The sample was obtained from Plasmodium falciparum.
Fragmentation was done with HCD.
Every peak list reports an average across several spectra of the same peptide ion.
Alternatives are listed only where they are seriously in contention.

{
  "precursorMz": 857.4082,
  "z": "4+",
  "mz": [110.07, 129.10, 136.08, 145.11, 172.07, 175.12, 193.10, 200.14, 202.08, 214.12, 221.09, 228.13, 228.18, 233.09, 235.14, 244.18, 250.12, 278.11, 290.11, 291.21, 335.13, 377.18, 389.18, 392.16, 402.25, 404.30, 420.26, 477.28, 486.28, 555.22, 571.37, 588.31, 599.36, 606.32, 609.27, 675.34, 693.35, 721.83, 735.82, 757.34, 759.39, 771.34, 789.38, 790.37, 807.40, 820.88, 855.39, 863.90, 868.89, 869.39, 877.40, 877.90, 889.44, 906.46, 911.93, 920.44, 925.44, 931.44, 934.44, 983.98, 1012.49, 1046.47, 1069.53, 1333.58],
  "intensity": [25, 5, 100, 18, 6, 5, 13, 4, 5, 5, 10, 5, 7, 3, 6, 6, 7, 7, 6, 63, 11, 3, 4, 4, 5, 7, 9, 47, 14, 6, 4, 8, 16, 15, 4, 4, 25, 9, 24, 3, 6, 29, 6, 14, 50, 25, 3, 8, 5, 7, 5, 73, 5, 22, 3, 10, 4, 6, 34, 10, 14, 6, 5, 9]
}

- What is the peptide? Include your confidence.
  1. (+144.10)-VQNLC(+57.02)GDDTADHAVNIVGYGNYVNSEGEK(+144.10) | secure, 99%

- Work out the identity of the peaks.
  * 110.07 = Imm-H
* 136.08 = Imm-Y
* 145.11 = intact tag
* 172.07 = GN internal
* 193.10 = GY-CO internal
* 200.14 = NL-CO internal
* 202.08 = NS internal
* 214.12 = VN internal
* 221.09 = GY internal
* 228.13 = NL internal
* 244.18 = b1
* 250.12 = NY-CO internal
* 278.11 = NY internal
* 291.21 = y1
* 335.13 = YGN internal
* 377.18 = NYV internal
* 392.16 = GYGN internal
* 402.25 = y2-H2O
* 420.26 = y2
* 477.28 = y3
* 486.28 = b3
* 571.37 = a4
* 588.31 = y4-H2O
* 599.36 = b4
* 606.32 = y4
* 675.34 = y5-H2O
* 693.35 = y5
* 735.82 = b12++
* 759.39 = b5
* 771.34 = b13++
* 789.38 = y6-H2O
* 790.37 = y6-NH3
* 807.40 = y6
* 820.88 = b14++
* 868.89 = b15-H2O++
* 869.39 = b15-NH3++
* 877.90 = b15++
* 889.44 = y7-NH3
* 906.46 = y7
* 925.44 = b16-H2O++
* 931.44 = b7
* 934.44 = b16++
* 983.98 = b17++
* 1012.49 = b18++
* 1046.47 = b8
* 1069.53 = y8
* 1333.58 = b11

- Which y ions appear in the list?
  y1, y2, y3, y4, y5, y6, y7 and y8.